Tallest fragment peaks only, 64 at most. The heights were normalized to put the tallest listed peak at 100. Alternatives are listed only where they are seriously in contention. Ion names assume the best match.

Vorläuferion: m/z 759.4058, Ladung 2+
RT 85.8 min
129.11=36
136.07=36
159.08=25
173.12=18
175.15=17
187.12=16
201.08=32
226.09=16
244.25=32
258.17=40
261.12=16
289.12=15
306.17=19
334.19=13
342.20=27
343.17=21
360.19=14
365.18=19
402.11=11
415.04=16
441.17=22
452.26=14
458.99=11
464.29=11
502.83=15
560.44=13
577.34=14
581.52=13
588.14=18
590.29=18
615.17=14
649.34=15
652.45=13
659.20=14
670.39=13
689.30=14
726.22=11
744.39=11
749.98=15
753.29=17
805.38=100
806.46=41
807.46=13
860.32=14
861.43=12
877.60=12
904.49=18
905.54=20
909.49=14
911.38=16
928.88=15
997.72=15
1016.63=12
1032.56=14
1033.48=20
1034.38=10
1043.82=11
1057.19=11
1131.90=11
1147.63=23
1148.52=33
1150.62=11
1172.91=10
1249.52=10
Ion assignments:
129.11 y1-H2O
173.12 a2
201.08 b2
258.17 b3
365.18 y3
464.29 y4
577.34 y5
805.38 y7
806.46 y7 isotope
904.49 y8
1032.56 y9
1147.63 y10
Leading candidate: AEGLDQVPMIVFAK - 0.99
PTMs: none
Explained intensity: 31%
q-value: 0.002
Precursor neutral mass: 1516.797 Da

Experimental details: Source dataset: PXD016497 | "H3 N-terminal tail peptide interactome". The sample was taken from Xenopus laevis. The sample: material: egg extract; extract: biotinylated H3.3 N-terminal tail peptide pull-down, streptavidin beads. Enzyme: trypsin. Instrument: Orbitrap Fusion; fragmentation: HCD. Fragment m/z values are accurate only to about 0.5.